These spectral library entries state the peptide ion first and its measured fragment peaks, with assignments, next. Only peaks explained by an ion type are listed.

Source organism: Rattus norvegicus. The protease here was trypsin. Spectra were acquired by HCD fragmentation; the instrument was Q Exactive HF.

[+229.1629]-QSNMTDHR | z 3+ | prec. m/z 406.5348
104.053|40 M immonium
110.072|29 H immonium
112.087|10 R-NH3 immonium
156.593|6 y2²⁺
157.109|3 y1-H2O
158.092|6 y1-NH3
175.119|45 y1
230.170|16 tag ion
255.624|4 y4-H2O²⁺
264.630|3 y4²⁺
294.168|5 y2-H2O
295.151|5 y2-NH3
312.179|100 y2
330.238|4 a1
358.229|24 b1
417.266|5 a2
427.200|15 y3
445.261|19 b2
510.245|7 y4-H2O
528.256|20 y4
531.310|8 a3
559.306|56 b3
659.296|6 y5
690.347|4 b4
How sure: 0.99

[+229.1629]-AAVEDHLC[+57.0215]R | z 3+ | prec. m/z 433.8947
102.056|19 E immonium
110.072|100 H immonium
112.087|9 R-NH3 immonium
158.093|5 y1-NH3
175.119|33 y1
230.171|39 tag ion
273.211|4 a1
293.151|15 y4²⁺
301.208|7 b1
335.149|10 y2
372.244|25 b2
448.234|27 y3
471.315|16 b3
585.291|13 y4
600.359|7 b4
700.323|4 y5
715.380|23 b5
How sure: 0.99

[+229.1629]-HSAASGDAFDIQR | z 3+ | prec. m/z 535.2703
110.072|100 H immonium
120.081|19 F immonium
175.119|25 y1
227.635|9 b2²⁺
230.171|63 tag ion
260.089|6 internal SGD
263.153|8 b3²⁺
367.228|8 b1
428.212|8 b7²⁺
454.262|6 b2
525.298|8 b3
531.294|13 y4
596.336|6 b4
661.340|6 y5-NH3
678.360|13 y5
749.394|11 y6
921.445|6 y8
How sure: 0.90